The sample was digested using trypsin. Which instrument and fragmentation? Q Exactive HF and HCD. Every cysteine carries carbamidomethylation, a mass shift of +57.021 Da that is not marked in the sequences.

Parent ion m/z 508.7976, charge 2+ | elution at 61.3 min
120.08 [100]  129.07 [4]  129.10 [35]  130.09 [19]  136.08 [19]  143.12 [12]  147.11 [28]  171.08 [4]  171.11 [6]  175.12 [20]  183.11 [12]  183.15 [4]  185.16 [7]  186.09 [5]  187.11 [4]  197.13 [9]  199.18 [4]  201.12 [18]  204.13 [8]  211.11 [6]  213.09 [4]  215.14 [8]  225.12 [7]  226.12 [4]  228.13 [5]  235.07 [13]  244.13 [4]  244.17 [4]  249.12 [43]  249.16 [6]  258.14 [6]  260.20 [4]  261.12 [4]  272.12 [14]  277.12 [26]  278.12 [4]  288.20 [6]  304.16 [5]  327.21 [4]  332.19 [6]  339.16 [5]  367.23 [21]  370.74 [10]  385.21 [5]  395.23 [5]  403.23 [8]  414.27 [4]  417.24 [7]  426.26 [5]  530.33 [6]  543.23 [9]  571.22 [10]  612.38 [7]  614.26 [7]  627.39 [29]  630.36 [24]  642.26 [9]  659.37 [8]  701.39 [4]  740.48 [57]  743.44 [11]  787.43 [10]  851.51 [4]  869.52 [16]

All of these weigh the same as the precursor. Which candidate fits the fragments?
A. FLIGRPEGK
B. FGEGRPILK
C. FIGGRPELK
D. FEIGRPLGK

Option: D; peptide: FEIGRPLGK.

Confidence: almost certain
Fragment assignments:
F immonium	120.08
y1-H2O	129.10
y1-NH3	130.09
int(IG-CO)	143.12
y1	147.11
int(IG)	171.11
y2-NH3	187.11
y2	204.13
a2	249.12
b2	277.12
int(IGR)	327.21
y7++	370.74
y4	414.27
y8-H2O++	426.26
y6	627.39
y7	740.48
y8-H2O	851.51
y8	869.52